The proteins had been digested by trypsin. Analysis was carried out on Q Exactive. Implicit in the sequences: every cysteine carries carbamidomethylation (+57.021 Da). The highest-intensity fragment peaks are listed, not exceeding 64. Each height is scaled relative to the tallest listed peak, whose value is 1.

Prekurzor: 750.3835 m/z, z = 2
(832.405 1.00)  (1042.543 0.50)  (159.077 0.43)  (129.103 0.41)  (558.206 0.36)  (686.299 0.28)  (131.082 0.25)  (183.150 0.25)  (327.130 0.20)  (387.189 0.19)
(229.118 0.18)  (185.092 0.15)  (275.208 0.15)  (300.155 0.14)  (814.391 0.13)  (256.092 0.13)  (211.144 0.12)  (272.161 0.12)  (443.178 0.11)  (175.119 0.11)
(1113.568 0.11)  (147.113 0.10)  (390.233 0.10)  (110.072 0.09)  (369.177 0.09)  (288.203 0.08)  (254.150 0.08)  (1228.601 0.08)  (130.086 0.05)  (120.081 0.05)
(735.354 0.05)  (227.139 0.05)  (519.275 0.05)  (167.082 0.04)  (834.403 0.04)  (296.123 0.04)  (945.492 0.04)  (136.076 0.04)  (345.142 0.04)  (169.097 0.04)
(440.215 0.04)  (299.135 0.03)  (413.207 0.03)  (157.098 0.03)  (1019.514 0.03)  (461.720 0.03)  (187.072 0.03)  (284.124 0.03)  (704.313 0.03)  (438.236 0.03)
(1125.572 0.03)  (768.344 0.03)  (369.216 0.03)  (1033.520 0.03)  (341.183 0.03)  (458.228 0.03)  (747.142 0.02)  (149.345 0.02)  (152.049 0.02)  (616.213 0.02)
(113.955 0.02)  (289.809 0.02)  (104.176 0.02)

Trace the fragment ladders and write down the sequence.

Precursor: m/z 750.3835; charge: 2+; neutral mass: 1498.752 Da.

Starting from water plus a proton (19.018), the y series reads from the C-terminus:
y1 147.113: +128.095 = K
y2 275.208: +128.095 = K
y3 390.233: +115.025 = D
y4 519.275: +129.042 = E
y6 735.354: +216.079 = possibly D + T, or E + S
y7 832.405: +97.051 = P
y8 945.492: +113.087 = L/I
y9 1042.543: +97.051 = P
y10 1113.568: +71.025 = A
y11 1228.601: +115.033 = D
Difference between MH+ and the last y ion: 271.16 = residues not identified by this step

b ladder, starting at 1.007 for a proton, read from the N-terminus:
b2 159.077: +158.070 = possibly A + S, or G + T
b3 272.161: +113.084 = L/I
b4 387.189: +115.028 = D
b5 458.228: +71.039 = A

Result: [158.070]LDAPLP[216.079]EDKK, incomplete where a mass is shown. L stands for leucine or isoleucine, which have the same mass.

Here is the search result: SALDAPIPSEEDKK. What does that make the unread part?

The gap of 158.070 is SA, calculated 158.069.
The gap of 216.079 is SE, calculated 216.075.
Calculated mass 1498.752 Da; observed 1498.752 Da.

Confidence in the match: 99%
Peak assignments: y1-H2O 129.103, y1-NH3 130.086, a2 131.082, y1 147.113, PS-CO internal 157.098, b2 159.077, PS-H2O internal 167.082, AP internal 169.097, PI-CO internal 183.150, PS internal 185.092, DA internal 187.072, PI internal 211.144, LD internal 229.118, b3-H2O 254.150, b3 272.161, y2 275.208, DAP internal 284.124, ALD internal 300.155, b4-H2O 369.177, b4 387.189, y3 390.233, b5-H2O 440.215, PSEE internal 443.178, b5 458.228, y4 519.275, PSEED internal 558.206, PSEEDK internal 686.299, y6 735.354, y7-H2O 814.391, y7 832.405, y8 945.492, y9 1042.543, y10 1113.568, y11 1228.601